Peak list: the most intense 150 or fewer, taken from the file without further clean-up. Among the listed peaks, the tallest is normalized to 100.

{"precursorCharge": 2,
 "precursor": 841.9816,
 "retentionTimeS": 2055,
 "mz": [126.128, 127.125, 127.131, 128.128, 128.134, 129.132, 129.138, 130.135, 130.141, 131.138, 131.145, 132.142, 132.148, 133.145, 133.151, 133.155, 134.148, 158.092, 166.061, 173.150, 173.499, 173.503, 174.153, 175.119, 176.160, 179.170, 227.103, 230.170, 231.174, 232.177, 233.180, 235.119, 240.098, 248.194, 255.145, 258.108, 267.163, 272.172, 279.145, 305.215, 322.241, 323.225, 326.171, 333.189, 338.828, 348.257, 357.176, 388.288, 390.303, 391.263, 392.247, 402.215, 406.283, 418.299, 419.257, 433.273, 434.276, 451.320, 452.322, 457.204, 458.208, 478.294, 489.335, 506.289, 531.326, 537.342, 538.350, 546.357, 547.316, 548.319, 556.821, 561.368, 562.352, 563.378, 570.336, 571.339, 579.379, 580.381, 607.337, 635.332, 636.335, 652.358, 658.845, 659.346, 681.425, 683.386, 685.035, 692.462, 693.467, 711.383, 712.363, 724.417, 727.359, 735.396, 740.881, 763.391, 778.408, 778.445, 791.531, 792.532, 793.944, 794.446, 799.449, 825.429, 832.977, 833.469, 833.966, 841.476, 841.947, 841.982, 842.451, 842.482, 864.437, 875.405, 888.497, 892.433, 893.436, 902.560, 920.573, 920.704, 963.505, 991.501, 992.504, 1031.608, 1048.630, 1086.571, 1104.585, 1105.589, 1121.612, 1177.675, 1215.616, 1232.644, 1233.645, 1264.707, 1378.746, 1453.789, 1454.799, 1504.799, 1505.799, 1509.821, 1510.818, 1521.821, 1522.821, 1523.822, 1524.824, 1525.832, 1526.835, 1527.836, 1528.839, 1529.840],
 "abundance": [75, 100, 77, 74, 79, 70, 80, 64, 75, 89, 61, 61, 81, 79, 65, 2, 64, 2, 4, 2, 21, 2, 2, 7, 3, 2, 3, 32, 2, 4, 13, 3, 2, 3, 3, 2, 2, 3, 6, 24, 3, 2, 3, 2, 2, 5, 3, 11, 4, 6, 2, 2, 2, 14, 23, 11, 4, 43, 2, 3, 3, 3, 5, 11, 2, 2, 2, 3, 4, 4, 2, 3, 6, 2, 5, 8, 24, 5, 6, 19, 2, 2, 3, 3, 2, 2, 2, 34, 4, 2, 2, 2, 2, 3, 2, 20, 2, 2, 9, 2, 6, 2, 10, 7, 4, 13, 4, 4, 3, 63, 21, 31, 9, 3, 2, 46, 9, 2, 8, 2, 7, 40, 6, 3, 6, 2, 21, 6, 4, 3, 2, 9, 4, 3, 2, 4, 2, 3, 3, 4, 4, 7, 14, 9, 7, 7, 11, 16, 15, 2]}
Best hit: [TMTpro]-NSEQEVLQK[TMTpro] (prob. 99%)
Mods: a TMTpro tag on the N-terminus and a TMTpro tag on K9
Formula: C60[13C]14H125N15[15N]4O24
Monoisotopic mass: 1681.9496 Da
Precursor error: -0.6 ppm
Intensity explained: 81%
Bonds covered: 8 of 8
Measured neutral mass: 1681.949 Da
Order not fixed by the main ion series: none
Fragment assignments:
- 451.320: y1
- 579.379: y2
- 692.462: y3
- 791.531: y4
- 920.573: y5
- 1048.630: y6
- 1177.675: y7
- 1264.707: y8
- 419.257: b1
- 506.289: b2
- 635.332: b3
- 763.391: b4
- 892.433: b5
- 991.501: b6
- 1104.585: b7
- 1232.644: b8
- 561.368: y2-H2O
- 562.352: y2-NH3
- 902.560: y5-H2O
- 1031.608: y6-NH3
- 875.405: b5-NH3
- 1086.571: b7-H2O
- 1215.616: b8-NH3
- 391.263: a1
- 478.294: a2
- 607.337: a3
- 735.396: a4
- 864.437: a5
- 963.505: a6
- 832.977: prec-H2O²⁺
- 833.469: prec-NH3²⁺
- 841.982: prec²⁺
- 240.098: int(EQ-H2O)
- 258.108: int(EQ)
- 357.176: int(QEV)
- 305.215: tag ion
- 126.128: reporter
- 127.125: reporter
- 127.131: reporter
- 128.128: reporter
- 128.134: reporter
- 129.132: reporter
- 129.138: reporter
- 130.135: reporter
- 130.141: reporter
- 131.138: reporter
- 131.145: reporter
- 132.142: reporter
- 132.148: reporter
- 133.145: reporter
- 133.151: reporter
- 133.155: reporter
- 134.148: reporter
- 452.322: y1 M+1
- 580.381: y2 M+1
- 636.335: b3 M+1
- 693.467: y3 M+1
- 792.532: y4 M+1
- 833.966: prec-NH3²⁺ M+1
- 842.482: prec²⁺ M+1
- 893.436: b5 M+1
- 992.504: b6 M+1
- 1105.589: b7 M+1
- 1233.645: b8 M+1

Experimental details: The sample was sourced from Rattus norvegicus. Sample conditions: material: whole brain. Digest: trypsin. Peptides were fragmented with HCD and the spectra were recorded on Orbitrap Fusion.